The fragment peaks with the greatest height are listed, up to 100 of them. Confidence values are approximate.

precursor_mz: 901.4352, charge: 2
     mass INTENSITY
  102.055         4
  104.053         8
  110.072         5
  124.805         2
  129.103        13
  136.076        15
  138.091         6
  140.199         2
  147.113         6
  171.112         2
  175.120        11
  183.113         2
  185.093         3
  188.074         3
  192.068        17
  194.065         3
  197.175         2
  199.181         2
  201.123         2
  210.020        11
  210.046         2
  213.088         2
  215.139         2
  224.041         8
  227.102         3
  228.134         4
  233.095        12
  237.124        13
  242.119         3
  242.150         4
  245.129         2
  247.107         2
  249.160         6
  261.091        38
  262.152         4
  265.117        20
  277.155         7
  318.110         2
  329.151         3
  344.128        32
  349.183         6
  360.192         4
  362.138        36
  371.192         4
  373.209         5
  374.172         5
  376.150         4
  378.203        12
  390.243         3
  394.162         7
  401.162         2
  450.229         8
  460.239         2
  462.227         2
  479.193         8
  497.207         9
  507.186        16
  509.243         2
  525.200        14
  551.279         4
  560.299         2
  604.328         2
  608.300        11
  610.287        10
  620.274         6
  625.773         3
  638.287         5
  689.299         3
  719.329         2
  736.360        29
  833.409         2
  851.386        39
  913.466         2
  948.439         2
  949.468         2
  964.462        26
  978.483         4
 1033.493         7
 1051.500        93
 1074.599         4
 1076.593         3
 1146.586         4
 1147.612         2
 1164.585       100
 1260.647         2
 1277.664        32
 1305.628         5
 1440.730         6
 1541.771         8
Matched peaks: 1164.59 y11; 1051.50 y10; 851.39 y8; 261.09 b2; 362.14 b3; 1277.66 y12; 344.13 b3-H2O; 736.36 y7; 964.46 y9; 265.12 int(TY); 507.19 b4-H2O; 136.08 Y immonium; 525.20 b4; 237.12 int(TY-CO); 378.20 int(TYI); 233.10 a2; 175.12 y1; 608.30 y6; 610.29 a5; 497.21 a4; 1541.77 y14; 104.05 M immonium; 450.23 y4; 394.16 int(ETY); 277.16 int(YI); 1033.49 y10-H2O; 620.27 b5-H2O; 249.16 int(YI-CO); 349.18 y3; 1440.73 y13; 638.29 b5; 262.15 y2; 551.28 y5; 376.15 int(ETY-H2O); 1146.59 y11-H2O; 102.06 E immonium; 360.19 int(TYI-H2O); 245.13 y2-NH3; 201.12 int(LS); 719.33 y7-NH3; 247.11 int(TY-H2O); 1260.65 y12-NH3; 183.11 int(LS-H2O)
Best hit: METYILSLDQGTTSSR
Chance of being right: 0.99
Mods: none
Error: -0.3 ppm
Bond coverage: 14 of 15
Protein's organism: Bacillus subtilis
Neutral mass: 1800.856 Da

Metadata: Organism(s): Bacillus subtilis subsp. subtilis str. 168. The digest was prepared with trypsin. Mass spectrometer: Q Exactive.